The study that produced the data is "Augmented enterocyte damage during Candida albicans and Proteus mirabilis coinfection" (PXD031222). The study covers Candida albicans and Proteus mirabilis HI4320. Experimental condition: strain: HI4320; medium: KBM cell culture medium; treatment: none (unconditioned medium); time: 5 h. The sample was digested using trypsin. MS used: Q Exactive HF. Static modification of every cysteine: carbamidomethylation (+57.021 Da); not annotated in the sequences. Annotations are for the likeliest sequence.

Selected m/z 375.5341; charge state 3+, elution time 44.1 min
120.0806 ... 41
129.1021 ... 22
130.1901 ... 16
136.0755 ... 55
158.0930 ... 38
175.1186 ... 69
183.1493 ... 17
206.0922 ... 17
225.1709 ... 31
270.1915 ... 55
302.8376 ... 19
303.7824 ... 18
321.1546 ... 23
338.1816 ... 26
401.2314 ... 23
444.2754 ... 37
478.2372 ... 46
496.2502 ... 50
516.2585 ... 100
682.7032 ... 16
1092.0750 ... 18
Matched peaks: 175.12 (y1 +R), 338.18 (y2 +Y), 496.25 (y4 +GT), 270.19 (b2 +RL), 401.23 (b3 +M), 516.26 (b4 +D), 158.09 (y1-NH3), 321.15 (y2-NH3), 478.24 (y4-H2O), 136.08 (imm(Y))
Likeliest peptide: RLMDLGTYR
Posterior probability: 0.99
Runners-up: nothing close
Modifications: none | Elemental formula: C48H81N15O14S | Monoisotopic mass: 1123.5808 Da | Protein: Small ribosomal subunit protein uS13 (rpsM, B4F1K6) | Protein positions: 79-87 | Measured neutral mass: 1123.580 Da | Order not shown by the fragments: R1-L2, G6-T7